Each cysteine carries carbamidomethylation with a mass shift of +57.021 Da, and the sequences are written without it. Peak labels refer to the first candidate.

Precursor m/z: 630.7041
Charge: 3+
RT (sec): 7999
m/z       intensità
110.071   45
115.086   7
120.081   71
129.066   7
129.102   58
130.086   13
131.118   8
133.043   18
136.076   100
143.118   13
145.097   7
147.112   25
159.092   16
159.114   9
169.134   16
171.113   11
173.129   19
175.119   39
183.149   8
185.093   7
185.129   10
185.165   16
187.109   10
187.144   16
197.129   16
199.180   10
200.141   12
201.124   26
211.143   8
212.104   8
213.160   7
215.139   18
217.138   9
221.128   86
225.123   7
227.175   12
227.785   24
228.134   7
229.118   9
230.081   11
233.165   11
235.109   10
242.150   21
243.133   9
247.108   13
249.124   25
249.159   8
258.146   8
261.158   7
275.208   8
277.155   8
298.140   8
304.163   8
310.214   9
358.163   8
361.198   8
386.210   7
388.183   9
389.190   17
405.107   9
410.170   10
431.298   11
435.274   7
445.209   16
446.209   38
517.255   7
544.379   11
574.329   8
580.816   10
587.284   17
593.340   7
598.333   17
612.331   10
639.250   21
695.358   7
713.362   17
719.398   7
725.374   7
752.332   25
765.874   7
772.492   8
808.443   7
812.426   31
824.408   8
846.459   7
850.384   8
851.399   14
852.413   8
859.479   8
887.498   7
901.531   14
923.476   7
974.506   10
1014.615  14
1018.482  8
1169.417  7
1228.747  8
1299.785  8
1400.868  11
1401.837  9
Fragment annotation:
y(1): 147.112
y(2): 275.208
y(4): 431.298
y(5): 544.379
y(7): 772.492
y(8): 901.531
y(9): 1014.615
y(11): 1228.747
y(12): 1299.785
b(2): 249.124
y(1)-H2O: 129.102
y(1)-NH3: 130.086
a(2): 221.128
int(IED): 358.163
imm. F: 120.081
Peptide call: TFLQTATLIEDILGVKK (very high, 99%)
Modified residues: none
Bond coverage: 10 of 16
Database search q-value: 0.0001
Observed mass: 1889.090 Da

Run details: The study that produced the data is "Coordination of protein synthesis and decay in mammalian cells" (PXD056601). organism=Mus musculus. The digesting enzyme was trypsin. For these measurements the instrument was Orbitrap Exploris 480 and fragmentation was done by HCD.